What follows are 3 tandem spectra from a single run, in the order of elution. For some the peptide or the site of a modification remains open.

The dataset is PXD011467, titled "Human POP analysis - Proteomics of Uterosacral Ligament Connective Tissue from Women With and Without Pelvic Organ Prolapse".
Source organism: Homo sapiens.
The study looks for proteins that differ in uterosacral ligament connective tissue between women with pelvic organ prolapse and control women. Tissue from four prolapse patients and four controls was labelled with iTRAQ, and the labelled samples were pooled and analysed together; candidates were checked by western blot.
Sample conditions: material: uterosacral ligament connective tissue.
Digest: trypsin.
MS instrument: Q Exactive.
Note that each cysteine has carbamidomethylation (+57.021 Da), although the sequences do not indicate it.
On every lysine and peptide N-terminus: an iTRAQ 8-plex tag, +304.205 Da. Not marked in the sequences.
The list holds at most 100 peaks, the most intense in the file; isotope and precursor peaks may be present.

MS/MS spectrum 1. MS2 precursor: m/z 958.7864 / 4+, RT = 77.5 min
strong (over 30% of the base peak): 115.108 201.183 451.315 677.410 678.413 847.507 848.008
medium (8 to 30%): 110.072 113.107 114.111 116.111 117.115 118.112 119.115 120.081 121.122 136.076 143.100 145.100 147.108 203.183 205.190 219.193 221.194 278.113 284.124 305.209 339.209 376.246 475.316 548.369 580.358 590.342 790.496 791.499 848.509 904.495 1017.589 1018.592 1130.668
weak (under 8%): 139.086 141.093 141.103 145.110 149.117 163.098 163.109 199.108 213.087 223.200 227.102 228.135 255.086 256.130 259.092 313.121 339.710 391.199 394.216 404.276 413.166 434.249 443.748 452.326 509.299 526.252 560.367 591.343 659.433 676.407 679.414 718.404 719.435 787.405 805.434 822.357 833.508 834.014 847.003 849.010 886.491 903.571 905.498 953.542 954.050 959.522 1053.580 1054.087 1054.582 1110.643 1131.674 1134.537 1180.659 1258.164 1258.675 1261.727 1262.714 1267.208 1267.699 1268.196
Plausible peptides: {"AVDQSVLLMKPDAELSASSVYNLLPEK via the M+2 peak": "moderate, 75%", "AVDQSVLLMKPDAELSASSVYN(deam)LLPEK via the M+1 peak": "very low, 25%"}
Either deamidation, or the instrument picked a heavier isotope.
Fragment ions, taking the likeliest candidate: 113.107 is reporter ion; 114.111 is reporter ion; 115.108 is reporter ion; 116.111 is reporter ion; 117.115 is reporter ion; 118.112 is reporter ion; 119.115 is reporter ion; 121.122 is reporter ion; 136.076 is imm. Y; 199.108 is int. PE-CO; 213.087 is int. PD; 227.102 is int. PE; 228.135 is int. NL; 278.113 is int. YN; 284.124 is int. PDA; 305.209 is whole tag; 339.209 is y3++; 339.710 is y3++ isotope; 376.246 is b1; 391.199 is int. YNL; 413.166 is int. PDAE; 451.315 is y1; 475.316 is b2; 526.252 is int. PDAEL; 580.358 is y2; 590.342 is b3; 591.343 is b3 isotope; 677.410 is y3; 678.413 is y3 isotope; 679.414 is y3 2nd isotope; 718.404 is b4; 790.496 is y4; 791.499 is y4 isotope; 805.434 is b5; 847.507 is b10++; 848.008 is b10++ isotope; 848.509 is b10++ 2nd isotope; 849.010 is b10++ 3rd isotope; 886.491 is b6-H2O; 903.571 is y5; 904.495 is b6; 905.498 is b6 isotope; 953.542 is b12++; 954.050 is b12++ isotope; 1017.589 is b7; 1018.592 is b7 isotope; 1053.580 is b14++; 1054.087 is b14++ isotope; 1054.582 is b14++ 2nd isotope; 1130.668 is b8; 1131.674 is b8 isotope; 1261.727 is b9; 1262.714 is y8-NH3; 1267.208 is b19-H2O++; 1267.699 is b19-H2O++ isotope; 1268.196 is b19-H2O++ 2nd isotope

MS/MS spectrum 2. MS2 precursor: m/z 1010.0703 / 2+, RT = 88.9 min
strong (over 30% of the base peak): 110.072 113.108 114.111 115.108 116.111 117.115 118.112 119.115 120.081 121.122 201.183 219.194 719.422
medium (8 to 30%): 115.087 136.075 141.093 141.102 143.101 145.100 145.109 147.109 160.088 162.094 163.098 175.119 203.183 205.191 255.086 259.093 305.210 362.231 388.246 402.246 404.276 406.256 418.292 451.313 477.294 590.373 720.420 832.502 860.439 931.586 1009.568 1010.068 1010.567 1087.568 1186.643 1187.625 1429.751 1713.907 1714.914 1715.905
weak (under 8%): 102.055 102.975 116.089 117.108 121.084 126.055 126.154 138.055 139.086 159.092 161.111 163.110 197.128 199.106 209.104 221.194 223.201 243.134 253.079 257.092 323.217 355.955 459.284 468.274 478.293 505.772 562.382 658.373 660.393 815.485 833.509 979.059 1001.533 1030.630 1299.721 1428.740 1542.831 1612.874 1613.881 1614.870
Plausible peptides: {"TAIEIVVQMAAANGIGR via the M+1 peak": "very high, 99%"}
Fragment ions: 102.055 is imm. E; 113.108 is reporter ion; 114.111 is reporter ion; 115.108 is reporter ion; 116.111 is reporter ion; 117.108 is reporter ion; 117.115 is reporter ion; 118.112 is reporter ion; 119.115 is reporter ion; 121.122 is reporter ion; 175.119 is y1; 305.210 is whole tag; 402.246 is y4; 406.256 is b1; 459.284 is b2-H2O; 477.294 is b2; 562.382 is a3; 590.373 is b3; 658.373 is y7; 719.422 is b4; 720.420 is b4 isotope; 832.502 is b5; 833.509 is b5 isotope; 860.439 is y9; 931.586 is b6; 1009.568 is p++; 1010.068 is p++ isotope; 1010.567 is p++ 2nd isotope; 1030.630 is b7; 1087.568 is y11; 1186.643 is y12; 1299.721 is y13; 1428.740 is y14; 1429.751 is y14 isotope; 1612.874 is y16; 1613.881 is y16 isotope

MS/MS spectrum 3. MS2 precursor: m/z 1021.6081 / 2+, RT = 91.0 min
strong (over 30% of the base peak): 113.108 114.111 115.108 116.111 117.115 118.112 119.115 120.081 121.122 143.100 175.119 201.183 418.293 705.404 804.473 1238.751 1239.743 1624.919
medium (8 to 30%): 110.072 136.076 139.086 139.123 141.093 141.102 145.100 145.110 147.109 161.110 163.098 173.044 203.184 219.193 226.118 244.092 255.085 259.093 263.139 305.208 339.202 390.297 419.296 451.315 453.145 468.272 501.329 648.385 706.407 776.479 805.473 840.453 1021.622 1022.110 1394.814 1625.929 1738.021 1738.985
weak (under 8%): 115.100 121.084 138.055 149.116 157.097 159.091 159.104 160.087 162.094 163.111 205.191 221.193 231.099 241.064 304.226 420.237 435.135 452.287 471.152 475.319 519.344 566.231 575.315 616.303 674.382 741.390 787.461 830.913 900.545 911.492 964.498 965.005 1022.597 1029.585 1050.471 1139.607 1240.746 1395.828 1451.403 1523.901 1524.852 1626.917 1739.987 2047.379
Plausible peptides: {"ITEGVPQLLIVLTADR": "very high, 99%"}
Fragment ions: 113.108 is reporter ion; 114.111 is reporter ion; 115.108 is reporter ion; 116.111 is reporter ion; 117.115 is reporter ion; 118.112 is reporter ion; 119.115 is reporter ion; 121.122 is reporter ion; 175.119 is y1; 339.202 is int. PQL; 390.297 is a1; 418.293 is b1; 419.296 is b1 isotope; 452.287 is int. PQLL; 501.329 is b2-H2O; 519.344 is b2; 575.315 is y5; 648.385 is b3; 674.382 is y6; 705.404 is b4; 706.407 is b4 isotope; 776.479 is a5; 787.461 is y7; 804.473 is b5; 805.473 is b5 isotope; 900.545 is y8; 1029.585 is b7; 1238.751 is y11; 1394.814 is y13; 1395.828 is y13 isotope; 1523.901 is y14; 1624.919 is y15; 1625.929 is y15 isotope